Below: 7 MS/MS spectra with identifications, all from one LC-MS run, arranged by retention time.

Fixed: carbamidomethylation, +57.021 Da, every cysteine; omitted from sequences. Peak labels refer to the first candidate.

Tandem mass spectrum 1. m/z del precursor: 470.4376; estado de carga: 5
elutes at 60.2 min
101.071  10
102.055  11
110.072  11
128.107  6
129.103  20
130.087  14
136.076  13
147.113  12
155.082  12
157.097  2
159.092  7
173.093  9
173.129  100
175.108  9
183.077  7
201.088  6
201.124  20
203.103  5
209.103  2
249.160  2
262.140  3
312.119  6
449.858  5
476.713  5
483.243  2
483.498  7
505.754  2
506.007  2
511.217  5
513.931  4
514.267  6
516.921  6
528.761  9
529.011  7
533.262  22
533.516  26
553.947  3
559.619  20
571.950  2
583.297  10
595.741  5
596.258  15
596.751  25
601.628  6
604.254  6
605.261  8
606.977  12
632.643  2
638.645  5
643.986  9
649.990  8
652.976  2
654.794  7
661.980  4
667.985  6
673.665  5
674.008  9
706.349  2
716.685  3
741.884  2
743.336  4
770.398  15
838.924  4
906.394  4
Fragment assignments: 147.113 (y1 +K), 741.884 (y11 2+), 770.398 (y12 2+ +G), 513.931 (y12 3+), 838.924 (y13 2+ +H), 559.619 (y13 3+), 583.297 (y14 3+ +A), 606.977 (y15 3+ +A), 649.990 (y16 3+ +E), 673.665 (y17 3+ +A), 716.685 (y18 3+ +E), 201.124 (b2 +TV), 129.103 (y1-H2O), 130.087 (y1-NH3), 173.129 (a2), 173.093 (int(EA-CO)), 183.077 (int(EA-H2O)), 201.088 (int(EA)), 209.103 (int(AH)), 101.071 (imm. Q), 102.055 (imm. E), 110.072 (imm. H), 136.076 (imm. Y), 514.267 (y12 3+ M+1)
Hits: {"TVEAEAAHGTVTRHYRMYQK": "90%"}
Error: +1.1 ppm
Protein match: Isocitrate dehydrogenase [NADP] cytoplasmic (IDH1, O75874)
Neutral mass: 2347.152 Da

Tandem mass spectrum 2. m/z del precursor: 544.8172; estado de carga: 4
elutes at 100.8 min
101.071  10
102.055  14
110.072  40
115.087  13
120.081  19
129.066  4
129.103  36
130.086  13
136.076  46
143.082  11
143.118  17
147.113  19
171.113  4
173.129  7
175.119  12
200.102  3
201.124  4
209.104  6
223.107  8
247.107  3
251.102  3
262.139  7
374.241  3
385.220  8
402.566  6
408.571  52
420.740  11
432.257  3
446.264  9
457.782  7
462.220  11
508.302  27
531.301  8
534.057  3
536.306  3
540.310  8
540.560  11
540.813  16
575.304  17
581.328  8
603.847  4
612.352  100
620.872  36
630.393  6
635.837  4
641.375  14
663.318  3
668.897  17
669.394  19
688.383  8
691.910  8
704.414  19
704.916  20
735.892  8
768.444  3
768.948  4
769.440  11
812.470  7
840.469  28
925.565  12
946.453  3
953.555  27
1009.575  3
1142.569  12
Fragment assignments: 175.119 (y1 +R), 432.257 (y4 +AVS), 630.393 (y6 +VV), 457.782 (y9 2+ +GAR), 508.302 (y10 2+ +T), 612.352 (y12 2+ +HA), 408.571 (y12 3+), 668.897 (y13 2+ +L), 446.264 (y13 3+), 704.414 (y14 2+ +A), 768.444 (y15 2+ +Q), 171.113 (b2 +GI), 641.375 (b7), 769.440 (b8 +Q), 385.220 (b8 2+), 840.469 (b9 +A), 420.740 (b9 2+), 953.555 (b10 +L), 581.328 (b12 2+ +HA), 603.847 (y12-NH3 2+), 143.118 (a2), 812.470 (a9), 925.565 (a10), 540.310 (precursor-H2O 4+), 540.560 (precursor-NH3 4+), 129.066 (int(GA)), 173.129 (int(TV-CO)), 200.102 (int(QA)), 201.124 (int(TV)), 209.104 (int(HA)), 101.071 (imm. Q), 110.072 (imm. H), 540.813 (precursor-NH3 4+ M+1), 669.394 (y13 2+ M+1), 704.916 (y14 2+ M+1), 768.948 (y15 2+ M+1)
Hits: {"GIGRGTVQALHATGARVVAVSR": "90%"}
Error: +2.2 ppm
Protein match: L-xylulose reductase (DCXR, Q7Z4W1)
Neutral mass: 2175.240 Da

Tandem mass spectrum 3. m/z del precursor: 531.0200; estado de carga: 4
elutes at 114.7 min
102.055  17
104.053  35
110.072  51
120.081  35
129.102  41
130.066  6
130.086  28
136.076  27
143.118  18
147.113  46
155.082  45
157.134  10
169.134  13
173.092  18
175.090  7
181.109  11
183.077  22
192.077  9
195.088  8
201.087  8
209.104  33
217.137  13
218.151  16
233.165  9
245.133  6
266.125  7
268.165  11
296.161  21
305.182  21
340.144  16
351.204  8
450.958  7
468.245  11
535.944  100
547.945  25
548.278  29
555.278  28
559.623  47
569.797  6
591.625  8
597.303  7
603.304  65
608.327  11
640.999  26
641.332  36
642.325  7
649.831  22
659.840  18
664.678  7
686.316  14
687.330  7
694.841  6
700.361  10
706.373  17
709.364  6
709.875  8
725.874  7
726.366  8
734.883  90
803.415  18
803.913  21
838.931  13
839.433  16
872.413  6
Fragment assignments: 147.113 (y1 +K), 218.151 (y2 +A), 305.182 (y3 +S), 468.245 (y4 +Y), 555.278 (y5 +S), 686.316 (y6 +M), 872.413 (y8 +SV), 649.831 (y12 2+), 706.373 (y13 2+ +L), 734.883 (y14 2+ +G), 803.415 (y15 2+ +H), 535.944 (y15 3+), 838.931 (y16 2+ +A), 559.623 (y16 3+), 603.304 (y17 3+ +M), 640.999 (y18 3+ +L), 664.678 (y19 3+ +A), 201.087 (b2 +EA), 129.102 (y1-H2O), 130.086 (y1-NH3), 725.874 (y14-H2O 2+), 726.366 (y14-NH3 2+), 183.077 (b2-H2O), 296.161 (b3-H2O), 659.840 (b13-H2O 2+), 102.055 (a1), 173.092 (a2), 181.109 (int(AH-CO)), 195.088 (int(HG)), 209.104 (int(AH)), 217.137 (int(LM-CO)), 245.133 (int(LM)), 266.125 (int(AHG)), 340.144 (int(MAH)), 104.053 (imm. M), 110.072 (imm. H), 136.076 (imm. Y), 641.332 (y18 3+ M+1), 803.913 (y15 2+ M+1), 839.433 (y16 2+ M+1)
Hits: {"EALMAHGLGNRVSVMSYSAK": "99%"}
Error: +0.1 ppm
Protein match: Delta-aminolevulinic acid dehydratase (ALAD, P13716)
Neutral mass: 2120.051 Da

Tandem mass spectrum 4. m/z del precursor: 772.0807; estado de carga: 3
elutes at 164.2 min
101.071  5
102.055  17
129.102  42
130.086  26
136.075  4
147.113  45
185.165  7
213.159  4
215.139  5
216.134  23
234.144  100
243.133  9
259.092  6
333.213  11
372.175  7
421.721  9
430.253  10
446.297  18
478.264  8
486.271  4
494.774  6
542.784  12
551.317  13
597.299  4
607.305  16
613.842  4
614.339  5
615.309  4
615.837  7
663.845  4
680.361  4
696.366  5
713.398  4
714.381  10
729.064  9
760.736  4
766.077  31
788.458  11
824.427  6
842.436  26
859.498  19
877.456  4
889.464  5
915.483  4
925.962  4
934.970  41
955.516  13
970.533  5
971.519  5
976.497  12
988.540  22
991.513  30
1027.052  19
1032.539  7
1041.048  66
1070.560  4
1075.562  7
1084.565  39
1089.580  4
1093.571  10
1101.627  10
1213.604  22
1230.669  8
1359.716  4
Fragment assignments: 147.113 (y1 +K), 234.144 (y2 +S), 333.213 (y3 +V), 446.297 (y4 +L), 788.458 (y7 +ARD), 859.498 (y8 +A), 430.253 (y8 2+), 988.540 (y9 +E), 494.774 (y9 2+), 1101.627 (y10 +L), 551.317 (y10 2+), 1230.669 (y11 +E), 615.837 (y11 2+), 1359.716 (y12 +E), 680.361 (y12 2+), 729.064 (y19 3+), 486.271 (b4), 615.309 (b5 +E), 714.381 (b6 +V), 842.436 (b7 +Q), 421.721 (b7 2+), 955.516 (b8 +L), 478.264 (b8 2+), 1084.565 (b9 +E), 542.784 (b9 2+), 1213.604 (b10 +E), 607.305 (b10 2+), 663.845 (b11 2+ +L), 877.456 (b15 2+), 934.970 (b16 2+ +D), 991.513 (b17 2+ +L), 1041.048 (b18 2+ +V), 129.102 (y1-H2O), 130.086 (y1-NH3), 216.134 (y2-H2O), 215.139 (y4-NH3 2+), 970.533 (y9-H2O), 971.519 (y9-NH3), 597.299 (b5-H2O), 696.366 (b6-H2O), 824.427 (b7-H2O), 925.962 (b16-H2O 2+), 1032.539 (b18-NH3 2+), 1075.562 (b19-H2O 2+), 102.055 (a1), 766.077 (precursor-H2O 3+), 185.165 (int(LV-CO)), 213.159 (int(LV)), 243.133 (int(LE)), 259.092 (int(EE)), 372.175 (int(LEE)), 101.071 (imm. Q)
Hits: {"ESLREVQLEELEAARDLVSK": "99%"}
Error: +1.2 ppm
Protein match: Galactokinase (GALK1, P51570)
Neutral mass: 2313.220 Da

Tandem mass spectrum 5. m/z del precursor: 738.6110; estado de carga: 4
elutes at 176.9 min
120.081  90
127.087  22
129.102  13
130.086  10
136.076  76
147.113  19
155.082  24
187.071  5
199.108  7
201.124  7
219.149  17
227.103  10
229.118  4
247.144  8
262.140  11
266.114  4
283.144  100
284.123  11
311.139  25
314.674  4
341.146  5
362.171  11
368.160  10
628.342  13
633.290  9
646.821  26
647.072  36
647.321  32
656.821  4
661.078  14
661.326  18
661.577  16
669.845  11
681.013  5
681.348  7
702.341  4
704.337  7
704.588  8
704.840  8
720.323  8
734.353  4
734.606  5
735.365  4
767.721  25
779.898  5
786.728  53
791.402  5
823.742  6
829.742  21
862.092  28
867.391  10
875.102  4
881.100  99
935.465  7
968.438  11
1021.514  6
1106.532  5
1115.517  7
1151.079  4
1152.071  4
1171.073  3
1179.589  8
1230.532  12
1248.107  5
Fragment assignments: 147.113 (y1 +K), 262.140 (y2 +D), 669.845 (y12 2+), 681.013 (y19 3+), 735.365 (y20 3+ +Y), 1151.079 (y21 2+ +P), 767.721 (y21 3+), 1179.589 (y22 2+ +G), 786.728 (y22 3+), 829.742 (y23 3+ +E), 862.092 (y24 3+ +P), 646.821 (y24 4+), 881.100 (y25 3+ +G), 661.078 (y25 4+), 311.139 (b2 +FY), 368.160 (b3 +G), 129.102 (y1-H2O), 130.086 (y1-NH3), 661.326 (y12-NH3 2+), 1171.073 (y22-NH3 2+), 283.144 (a2), 734.353 (precursor-NH3 4+), 127.087 (int(GP-CO)), 155.082 (int(GP)), 187.071 (int(EG)), 199.108 (int(PE-CO)), 201.124 (int(LD-CO)), 219.149 (int(VF-CO)), 227.103 (int(PE)), 229.118 (int(LD)), 247.144 (int(VF)), 266.114 (int(GPE-H2O)), 284.123 (int(GPE)), 341.146 (int(GPEG)), 120.081 (imm. F), 136.076 (imm. Y), 647.072 (y24 4+ M+1), 647.321 (y24 4+ M+2), 681.348 (y19 3+ M+1), 734.606 (precursor-NH3 4+ M+1)
Hits: {"FYGPEGPYGVFAGRDASRGLATFCLDK": "90%"}
Error: +2.6 ppm
Protein match: Membrane-associated progesterone receptor component 1 (PGRMC1, O00264)
Neutral mass: 2950.415 Da

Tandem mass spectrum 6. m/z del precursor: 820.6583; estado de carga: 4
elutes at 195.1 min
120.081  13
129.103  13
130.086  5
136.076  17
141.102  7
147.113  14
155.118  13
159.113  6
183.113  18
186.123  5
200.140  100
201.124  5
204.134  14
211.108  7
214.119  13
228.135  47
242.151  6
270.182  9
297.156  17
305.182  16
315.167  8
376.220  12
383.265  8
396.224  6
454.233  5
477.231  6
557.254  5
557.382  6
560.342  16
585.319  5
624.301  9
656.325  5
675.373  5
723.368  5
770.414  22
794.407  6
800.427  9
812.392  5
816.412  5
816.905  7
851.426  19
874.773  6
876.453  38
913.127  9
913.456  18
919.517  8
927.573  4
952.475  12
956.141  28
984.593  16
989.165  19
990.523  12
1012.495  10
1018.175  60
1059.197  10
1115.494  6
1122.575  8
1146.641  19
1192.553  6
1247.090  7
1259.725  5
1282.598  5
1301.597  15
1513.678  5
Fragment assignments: 147.113 (y1 +K), 204.134 (y2 +G), 305.182 (y3 +T), 376.220 (y4 +A), 560.342 (y6 +AI), 675.373 (y7 +N(deam)), 770.414 (y14 2+), 876.453 (y16 2+ +PD), 874.773 (y24 3+), 913.127 (y25 3+ +D), 956.141 (y26 3+ +E), 989.165 (y27 3+ +V), 1018.175 (y28 3+ +S), 228.135 (b2 +NL), 315.167 (b3 +S), 129.103 (y1-H2O), 130.086 (y1-NH3), 186.123 (y2-H2O), 211.108 (b2-NH3), 297.156 (b3-H2O), 396.224 (b4-H2O), 200.140 (a2), 816.412 (precursor-NH3 4+), 183.113 (int(LS-H2O)), 201.124 (int(LS)), 120.081 (imm. F), 136.076 (imm. Y), 913.456 (y25 3+ M+1)
Hits: {"NLSVEDAARLSQEDPDYGIRDLFN(deam)AIATGK": "90%"}
Error: -0.4 ppm
Protein match: Catalase (CAT, P04040)
Neutral mass: 3278.604 Da

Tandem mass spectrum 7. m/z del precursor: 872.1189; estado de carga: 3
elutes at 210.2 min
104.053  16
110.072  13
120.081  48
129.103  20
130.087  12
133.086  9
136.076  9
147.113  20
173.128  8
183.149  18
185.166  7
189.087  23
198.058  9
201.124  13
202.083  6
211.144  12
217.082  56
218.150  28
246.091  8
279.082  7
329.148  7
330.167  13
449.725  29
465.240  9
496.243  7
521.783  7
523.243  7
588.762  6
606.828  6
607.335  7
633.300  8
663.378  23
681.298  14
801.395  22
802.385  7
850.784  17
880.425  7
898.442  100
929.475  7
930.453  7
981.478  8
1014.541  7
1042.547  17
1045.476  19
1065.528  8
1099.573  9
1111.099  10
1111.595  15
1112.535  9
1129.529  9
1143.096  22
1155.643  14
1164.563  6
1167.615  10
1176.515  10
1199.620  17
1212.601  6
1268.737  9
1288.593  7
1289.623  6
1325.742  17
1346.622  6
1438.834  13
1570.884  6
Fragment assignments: 147.113 (y1 +K), 218.150 (y2 +A), 496.243 (y4 +YD), 633.300 (y5 +H), 801.395 (y7 +PA), 898.442 (y8 +P), 449.725 (y8 2+), 1045.476 (y9 +M(ox)), 523.243 (y9 2+), 1176.515 (y10 +M), 588.762 (y10 2+), 1289.623 (y11 +L), 1346.622 (y12 +G), 1099.573 (y20 2+), 1143.096 (y21 2+ +S), 1199.620 (y22 2+ +I), 217.082 (b2 +SE), 330.167 (b3 +I), 929.475 (b9), 465.240 (b9 2+), 1042.547 (b10 +L), 521.783 (b10 2+), 1155.643 (b11 +I), 1268.737 (b12 +L), 1325.742 (b13 +G), 663.378 (b13 2+), 1438.834 (b14 +L), 129.103 (y1-H2O), 130.087 (y1-NH3), 201.124 (y2-NH3), 880.425 (y8-H2O), 981.478 (y9-CH4SO), 1111.099 (y21-CH4SO 2+), 189.087 (a2), 850.784 (precursor-CH4SO 3+), 279.082 (int(MM(ox))), 681.298 (int(PPAHYD)), 104.053 (imm. M), 110.072 (imm. H), 136.076 (imm. Y), 1111.595 (y21-CH4SO 2+ M+1)
Hits: {"SEISGDLARLILGLMM(ox)PPAHYDAK": "98%"}
Error: +2.1 ppm
Protein match: Annexin A6 (ANXA6, P08133)
Neutral mass: 2613.335 Da

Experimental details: Taxon: Homo sapiens. Sample conditions: method: Q Exactive, LC-MS/MS. The protease used was trypsin. Acquired with HCD fragmentation.